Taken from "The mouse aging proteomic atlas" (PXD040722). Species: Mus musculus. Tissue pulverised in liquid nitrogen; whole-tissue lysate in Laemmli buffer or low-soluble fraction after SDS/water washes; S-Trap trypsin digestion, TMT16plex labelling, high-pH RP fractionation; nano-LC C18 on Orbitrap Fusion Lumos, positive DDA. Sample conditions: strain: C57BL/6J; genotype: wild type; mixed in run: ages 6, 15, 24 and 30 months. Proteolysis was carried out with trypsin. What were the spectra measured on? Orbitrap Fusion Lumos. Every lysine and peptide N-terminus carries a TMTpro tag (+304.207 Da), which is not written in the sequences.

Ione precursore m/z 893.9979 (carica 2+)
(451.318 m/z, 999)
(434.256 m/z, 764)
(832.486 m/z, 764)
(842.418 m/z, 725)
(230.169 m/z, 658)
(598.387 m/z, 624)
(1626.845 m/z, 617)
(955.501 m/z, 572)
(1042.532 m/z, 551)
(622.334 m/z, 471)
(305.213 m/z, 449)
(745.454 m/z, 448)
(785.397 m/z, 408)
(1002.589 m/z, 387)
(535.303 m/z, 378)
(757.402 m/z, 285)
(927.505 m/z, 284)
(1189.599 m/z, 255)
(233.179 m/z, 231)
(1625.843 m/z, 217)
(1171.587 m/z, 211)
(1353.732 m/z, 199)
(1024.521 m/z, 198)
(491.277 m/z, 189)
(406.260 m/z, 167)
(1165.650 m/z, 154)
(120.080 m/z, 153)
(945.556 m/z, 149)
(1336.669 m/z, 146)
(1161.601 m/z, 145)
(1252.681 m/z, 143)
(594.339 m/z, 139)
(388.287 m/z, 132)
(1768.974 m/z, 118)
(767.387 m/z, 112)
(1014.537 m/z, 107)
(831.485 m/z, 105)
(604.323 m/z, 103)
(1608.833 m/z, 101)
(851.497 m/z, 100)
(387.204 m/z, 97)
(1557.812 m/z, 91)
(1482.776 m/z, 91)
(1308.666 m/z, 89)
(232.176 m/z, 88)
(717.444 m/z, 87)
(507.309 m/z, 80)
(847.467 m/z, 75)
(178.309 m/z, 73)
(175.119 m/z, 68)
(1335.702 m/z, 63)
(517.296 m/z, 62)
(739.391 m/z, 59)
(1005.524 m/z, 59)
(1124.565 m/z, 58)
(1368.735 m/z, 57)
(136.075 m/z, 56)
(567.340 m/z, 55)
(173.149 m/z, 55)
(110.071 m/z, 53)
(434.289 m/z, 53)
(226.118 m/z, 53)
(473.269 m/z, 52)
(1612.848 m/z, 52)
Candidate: ETSYGLSFFK
Reliability: 0.99
Runners-up: none
Monoisotopic mass: 1785.9798 Da
Precursor error: +0.8 ppm
Matched intensity: 73%
Bonds covered: 9 of 9
Taxon: Mus musculus
Peaks accounted for: y1 (451.318), y2 (598.387), y3 (745.454), y4 (832.486), y6 (1002.589), y7 (1165.650), y8 (1252.681), y9 (1353.732), b1 (434.256), b2 (535.303), b3 (622.334), b4 (785.397), b5 (842.418), b6 (955.501), b7 (1042.532), b8 (1189.599), b9 (1336.669), y1-NH3 (434.289), b2-H2O (517.296), b3-H2O (604.323), b4-H2O (767.387), b7-H2O (1024.521), b8-H2O (1171.587), a1 (406.260), a2 (507.309), a3 (594.339), a4 (757.402), a6 (927.505), a7 (1014.537), a8 (1161.601), a9 (1308.666), imm F (120.080), imm Y (136.075), whole tag (305.213)